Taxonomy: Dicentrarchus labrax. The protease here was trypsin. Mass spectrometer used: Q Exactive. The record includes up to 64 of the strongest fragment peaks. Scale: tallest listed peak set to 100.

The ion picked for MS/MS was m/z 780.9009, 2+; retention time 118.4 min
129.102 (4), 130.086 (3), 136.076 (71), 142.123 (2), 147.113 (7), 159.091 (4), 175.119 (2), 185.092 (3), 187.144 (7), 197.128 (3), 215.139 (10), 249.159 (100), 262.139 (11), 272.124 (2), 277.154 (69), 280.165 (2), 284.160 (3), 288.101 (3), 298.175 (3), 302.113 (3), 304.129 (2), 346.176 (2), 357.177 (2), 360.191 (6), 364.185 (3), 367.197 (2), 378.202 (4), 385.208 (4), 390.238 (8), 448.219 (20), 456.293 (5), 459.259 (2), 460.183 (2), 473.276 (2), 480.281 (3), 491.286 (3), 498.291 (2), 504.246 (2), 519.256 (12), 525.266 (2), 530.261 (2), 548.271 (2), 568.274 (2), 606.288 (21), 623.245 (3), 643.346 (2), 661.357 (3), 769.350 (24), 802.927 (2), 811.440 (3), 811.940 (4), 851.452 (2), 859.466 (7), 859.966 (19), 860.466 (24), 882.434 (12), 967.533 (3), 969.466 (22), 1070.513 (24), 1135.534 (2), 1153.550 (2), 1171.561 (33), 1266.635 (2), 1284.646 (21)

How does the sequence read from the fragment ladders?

The precursor at m/z 780.9009, charge 2+, has a neutral mass of 1559.787 Da.

y ladder from the C-terminus, baseline water + proton = 19.018:
y1 147.113: +128.095 = K
y2 262.139: +115.026 = D
y3 448.219: +186.080 = W
y4 519.256: +71.037 = A
y5 606.288: +87.032 = S
y6 769.350: +163.062 = Y
y7 882.434: +113.084 = L/I
y8 969.466: +87.032 = S
y9 1070.513: +101.047 = T
y10 1171.561: +101.048 = T
y11 1284.646: +113.085 = L/I
Whole peptide (MH+) minus the last y ion: 276.15 = a gap that fits L/I + Y (order open)

The b series goes from the N-terminus, and its starting value is a proton (1.007):
b2 277.154: +276.147 = a gap that fits L/I + Y (order open)
b3 390.238: +113.084 = L/I
b4 491.286: +101.048 = T

What the steps support is (276.147 Da)LTTSLYSAWDK; they leave the rest open. L is written for L/I.

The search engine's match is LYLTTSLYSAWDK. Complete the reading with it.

LY weighs 276.147, for the gap of 276.147.
The peptide's calculated mass is 1559.787 Da.

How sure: 0.99
Explained peaks:
m/z 147.113: y1 +K
m/z 262.139: y2 +D
m/z 448.219: y3 +W
m/z 519.256: y4 +A
m/z 606.288: y5 +S
m/z 769.350: y6 +Y
m/z 882.434: y7 +L
m/z 969.466: y8 +S
m/z 1070.513: y9 +T
m/z 1171.561: y10 +T
m/z 1284.646: y11 +L
m/z 277.154: b2 +LY
m/z 390.238: b3 +L
m/z 491.286: b4 +T
m/z 129.102: y1-H2O
m/z 130.086: y1-NH3
m/z 1153.550: y10-H2O
m/z 1266.635: y11-H2O
m/z 473.276: b4-H2O
m/z 661.357: b6-H2O
m/z 249.159: a2
m/z 187.144: int LT-CO
m/z 197.128: int LT-H2O
m/z 215.139: int LT
m/z 302.113: int WD
m/z 346.176: int SLY-H2O
m/z 360.191: int YLT-H2O
m/z 364.185: int SLY
m/z 378.202: int YLT
m/z 460.183: int SAWD
m/z 136.076: imm(Y)
m/z 159.091: imm(W)